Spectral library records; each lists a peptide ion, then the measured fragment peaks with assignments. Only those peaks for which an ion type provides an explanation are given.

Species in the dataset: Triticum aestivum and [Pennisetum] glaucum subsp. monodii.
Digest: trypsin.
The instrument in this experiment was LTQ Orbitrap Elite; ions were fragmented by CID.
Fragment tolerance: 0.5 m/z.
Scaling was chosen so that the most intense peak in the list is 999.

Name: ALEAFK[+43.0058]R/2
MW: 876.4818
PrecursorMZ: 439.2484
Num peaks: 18
156.99 393 a2 or y1-H2O
174.99 117 y1
185.17 438 b2
314.12 208 b3
346.21 120 y2
347.24 198 y5^2+
385.16 246 b4
386.14 52 b4 iso1
493.30 518 y3
494.29 172 y3 iso1
532.30 51 b5
564.38 663 y4
565.38 245 y4 iso1
676.40 176 y5-NH3
677.39 55 y5-NH3 iso1
686.41 44 b6-NH3
693.42 999 y5
694.47 269 y5 iso1
Est. probability: 90%